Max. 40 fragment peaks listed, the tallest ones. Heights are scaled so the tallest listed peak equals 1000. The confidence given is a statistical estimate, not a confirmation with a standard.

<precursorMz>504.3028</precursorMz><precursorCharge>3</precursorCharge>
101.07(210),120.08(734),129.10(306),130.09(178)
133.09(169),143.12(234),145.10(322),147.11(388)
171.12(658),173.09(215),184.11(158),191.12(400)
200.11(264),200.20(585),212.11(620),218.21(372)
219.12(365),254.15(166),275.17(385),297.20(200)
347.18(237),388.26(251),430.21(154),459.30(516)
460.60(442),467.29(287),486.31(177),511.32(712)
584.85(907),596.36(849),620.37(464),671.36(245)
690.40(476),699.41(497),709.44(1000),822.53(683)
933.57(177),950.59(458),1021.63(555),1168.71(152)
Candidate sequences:
#1 IGTAFAQILHALGAK (confidence 99%)
Chemical formula: C70H115N19O18; Calculated monoisotopic mass: 1509.8667 Da; Share of listed intensity explained: 81%; Bond coverage: 13 of 14; Observed mass: 1509.887 Da
Peak labels: y7 at 709.44; y11^2 at 584.85; y6 at 596.36; immonium F at 120.08; y10^2 at 511.32; y8 at 822.53; b2 at 171.12; y10 at 1021.63; y5 at 459.30; y14^2 at 699.41; y14-H2O^2 at 690.40; y12^2 at 620.37; y9 at 950.59; internal-AF-CO at 191.12; y1 at 147.11; y3 at 275.17; internal-AF at 219.12; internal-TA-CO at 145.10; y1-H2O at 129.10; y9-NH3^2 at 467.29; internal-AQ at 200.11; y4 at 388.26; b7-H2O at 671.36; internal-FAQ at 347.18; a2 at 143.12; internal-TA at 173.09; immonium Q at 101.07; y1-NH3 at 130.09; y9-NH3 at 933.57; b3-H2O at 254.15

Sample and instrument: Sample details: material: bacterial cells; medium: meat simulation medium; time: exponential growth phase. Protein digestion was performed with trypsin. Recorded with HCD fragmentation (instrument: Q Exactive HF-X).